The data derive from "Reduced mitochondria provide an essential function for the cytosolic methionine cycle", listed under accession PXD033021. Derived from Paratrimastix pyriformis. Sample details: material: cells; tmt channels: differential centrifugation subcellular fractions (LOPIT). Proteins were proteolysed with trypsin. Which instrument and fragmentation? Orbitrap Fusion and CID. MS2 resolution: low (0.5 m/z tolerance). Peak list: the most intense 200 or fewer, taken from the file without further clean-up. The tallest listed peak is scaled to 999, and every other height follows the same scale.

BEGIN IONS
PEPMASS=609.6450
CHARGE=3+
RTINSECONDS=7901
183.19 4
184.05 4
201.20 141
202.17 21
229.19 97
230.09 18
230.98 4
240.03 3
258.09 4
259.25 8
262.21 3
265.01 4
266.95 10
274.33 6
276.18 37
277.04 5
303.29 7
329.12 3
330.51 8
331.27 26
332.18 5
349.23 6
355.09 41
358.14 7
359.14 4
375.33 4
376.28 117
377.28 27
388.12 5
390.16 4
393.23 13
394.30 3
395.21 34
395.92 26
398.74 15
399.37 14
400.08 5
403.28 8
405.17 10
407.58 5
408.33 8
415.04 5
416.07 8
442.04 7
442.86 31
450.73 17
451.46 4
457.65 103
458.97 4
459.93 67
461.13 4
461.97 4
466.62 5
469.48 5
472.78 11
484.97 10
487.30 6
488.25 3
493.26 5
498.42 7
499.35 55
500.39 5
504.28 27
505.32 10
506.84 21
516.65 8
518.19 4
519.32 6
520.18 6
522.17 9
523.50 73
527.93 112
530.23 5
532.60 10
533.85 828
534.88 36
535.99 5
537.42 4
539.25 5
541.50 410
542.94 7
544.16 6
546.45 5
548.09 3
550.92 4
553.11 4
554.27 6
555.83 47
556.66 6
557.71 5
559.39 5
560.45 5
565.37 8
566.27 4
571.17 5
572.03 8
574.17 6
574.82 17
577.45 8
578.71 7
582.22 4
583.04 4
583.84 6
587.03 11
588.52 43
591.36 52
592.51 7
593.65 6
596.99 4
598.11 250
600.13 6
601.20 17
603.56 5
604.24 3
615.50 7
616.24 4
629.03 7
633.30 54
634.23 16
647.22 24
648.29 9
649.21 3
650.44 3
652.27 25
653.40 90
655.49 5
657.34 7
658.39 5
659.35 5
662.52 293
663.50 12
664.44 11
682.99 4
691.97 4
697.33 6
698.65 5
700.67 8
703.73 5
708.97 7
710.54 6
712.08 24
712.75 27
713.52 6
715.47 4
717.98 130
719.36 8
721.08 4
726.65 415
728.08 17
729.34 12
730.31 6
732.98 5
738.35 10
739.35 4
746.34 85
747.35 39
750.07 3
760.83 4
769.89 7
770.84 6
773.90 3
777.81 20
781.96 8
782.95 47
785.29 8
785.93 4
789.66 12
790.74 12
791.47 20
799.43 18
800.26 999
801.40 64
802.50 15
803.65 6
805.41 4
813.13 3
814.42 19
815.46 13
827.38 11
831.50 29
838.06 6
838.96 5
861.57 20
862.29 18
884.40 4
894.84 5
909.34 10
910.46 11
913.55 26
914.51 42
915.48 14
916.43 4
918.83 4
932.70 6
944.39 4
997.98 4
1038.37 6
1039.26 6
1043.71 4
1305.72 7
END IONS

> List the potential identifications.
DIFQEIYEHEFK[+229.1629] [high, 99%]

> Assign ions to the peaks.
201.20 -> a_2; 229.19 -> b_2; 376.28 -> y_1; 377.28 -> y_1 isotope; 395.21 -> y_4++; 459.93 -> y_5++; 504.28 -> b_4; 505.32 -> b_4 isotope; 523.50 -> y_2; 527.93 -> y_10-H2O+++ or y_10-NH3+++; 533.85 -> y_10+++; 541.50 -> y_6++; 588.52 -> b_9++; 598.11 -> y_7++; 633.30 -> b_5; 634.23 -> b_5 isotope; 662.52 -> y_8++; 726.65 -> y_9++ or b_11++; 746.34 -> b_6; 747.35 -> b_6 isotope; 800.26 -> y_10++

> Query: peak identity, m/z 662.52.
m/z 662.52 represents y_8++, namely the last 8 residues (EIYEHEFK), charge 2+.

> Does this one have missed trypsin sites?
No, none.